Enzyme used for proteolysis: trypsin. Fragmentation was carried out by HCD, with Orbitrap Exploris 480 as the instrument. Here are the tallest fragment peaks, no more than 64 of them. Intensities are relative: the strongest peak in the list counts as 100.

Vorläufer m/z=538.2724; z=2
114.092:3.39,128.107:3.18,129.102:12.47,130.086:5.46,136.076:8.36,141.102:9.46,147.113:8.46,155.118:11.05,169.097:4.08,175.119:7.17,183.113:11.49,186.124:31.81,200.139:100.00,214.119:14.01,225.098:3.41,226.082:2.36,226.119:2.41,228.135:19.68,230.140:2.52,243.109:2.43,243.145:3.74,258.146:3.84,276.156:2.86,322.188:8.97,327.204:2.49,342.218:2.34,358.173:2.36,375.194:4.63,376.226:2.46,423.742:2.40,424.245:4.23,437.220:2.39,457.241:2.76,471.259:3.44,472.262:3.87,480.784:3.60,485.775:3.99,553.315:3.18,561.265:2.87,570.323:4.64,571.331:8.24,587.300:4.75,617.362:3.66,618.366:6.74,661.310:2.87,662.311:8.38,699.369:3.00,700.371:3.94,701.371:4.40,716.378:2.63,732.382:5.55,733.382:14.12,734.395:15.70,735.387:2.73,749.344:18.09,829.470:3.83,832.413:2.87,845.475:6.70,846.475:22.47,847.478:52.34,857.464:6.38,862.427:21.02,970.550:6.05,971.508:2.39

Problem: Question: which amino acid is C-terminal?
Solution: R, that is, arginine.

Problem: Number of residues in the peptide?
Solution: The peptide has 10 residues.

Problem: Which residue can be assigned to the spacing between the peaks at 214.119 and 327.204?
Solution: The match is leucine or isoleucine (L/I): gap 113.085, residue mass 113.084.

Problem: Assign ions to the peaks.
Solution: y1 at 175.119, y5 at 561.265, y6 at 662.311, y7 at 749.344, y8 at 862.427, b2 at 214.119, b3 at 327.204, y3-NH3 at 358.173, a2 at 186.124

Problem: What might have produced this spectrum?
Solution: NVISTADAER
Confidence in the match: 99%